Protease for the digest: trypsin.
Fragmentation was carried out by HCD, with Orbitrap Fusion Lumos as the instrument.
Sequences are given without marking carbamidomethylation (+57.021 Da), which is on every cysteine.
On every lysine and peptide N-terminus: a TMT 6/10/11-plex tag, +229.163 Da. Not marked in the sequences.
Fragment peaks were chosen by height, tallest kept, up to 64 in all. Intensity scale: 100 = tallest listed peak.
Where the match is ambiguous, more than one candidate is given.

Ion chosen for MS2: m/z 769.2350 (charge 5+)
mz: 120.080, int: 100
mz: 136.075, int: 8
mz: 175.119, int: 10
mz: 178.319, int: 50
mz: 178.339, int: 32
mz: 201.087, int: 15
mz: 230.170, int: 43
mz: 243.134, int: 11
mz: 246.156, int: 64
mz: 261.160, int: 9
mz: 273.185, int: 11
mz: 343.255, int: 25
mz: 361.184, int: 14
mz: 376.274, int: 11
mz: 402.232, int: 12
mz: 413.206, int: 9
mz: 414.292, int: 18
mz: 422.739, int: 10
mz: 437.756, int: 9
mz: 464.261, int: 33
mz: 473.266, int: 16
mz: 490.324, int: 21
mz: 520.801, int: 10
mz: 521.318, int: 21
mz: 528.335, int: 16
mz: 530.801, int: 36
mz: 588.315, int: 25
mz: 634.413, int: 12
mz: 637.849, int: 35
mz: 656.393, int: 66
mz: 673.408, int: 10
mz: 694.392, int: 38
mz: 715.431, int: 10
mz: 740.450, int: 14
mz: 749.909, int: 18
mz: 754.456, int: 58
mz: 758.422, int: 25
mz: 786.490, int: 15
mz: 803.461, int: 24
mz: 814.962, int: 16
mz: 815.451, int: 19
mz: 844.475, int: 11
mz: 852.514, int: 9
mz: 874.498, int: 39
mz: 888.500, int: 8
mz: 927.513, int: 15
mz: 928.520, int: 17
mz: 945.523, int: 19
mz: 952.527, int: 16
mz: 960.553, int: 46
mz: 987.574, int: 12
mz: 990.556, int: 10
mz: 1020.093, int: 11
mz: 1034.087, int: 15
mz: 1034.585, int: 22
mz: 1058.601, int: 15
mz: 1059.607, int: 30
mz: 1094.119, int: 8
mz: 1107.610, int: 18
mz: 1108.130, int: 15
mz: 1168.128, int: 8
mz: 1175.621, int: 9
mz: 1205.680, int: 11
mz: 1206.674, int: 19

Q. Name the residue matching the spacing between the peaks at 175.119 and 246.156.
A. Between the peaks lies a gap of 71.037, matching alanine (A), for which the residue mass is 71.037.

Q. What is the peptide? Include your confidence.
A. LANQFAIYKPVTDFFLQLVDAGKVDDAR - 99%

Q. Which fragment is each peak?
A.
120.080	imm F
656.393	b4
246.156	y2
754.456	b9²⁺
960.553	b13²⁺
230.170	tag ion
874.498	b6
694.392	y11²⁺
530.801	y8²⁺
637.849	y10²⁺
758.422	y12²⁺
343.255	b1
588.315	y9²⁺
803.461	b5
1034.585	b14²⁺ iso1
414.292	b2
749.909	y12-NH3²⁺
814.962	y13²⁺
528.335	b3
952.527	y21³⁺
1034.087	b14²⁺
361.184	y3
634.413	int IYK
987.574	b7
175.119	y1
1175.621	y9
413.206	int PVTD
852.514	b11²⁺
261.160	int FL
1168.128	y19²⁺
136.075	imm Y
888.500	y14²⁺

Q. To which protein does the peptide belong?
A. Leucine-rich PPR motif-containing protein, mitochondrial (LRPPRC, P42704), residues 1244 to 1271.

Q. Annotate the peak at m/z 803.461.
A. That peak, m/z 803.461, is b5: the first 5 residues (LANQF), charge 1+.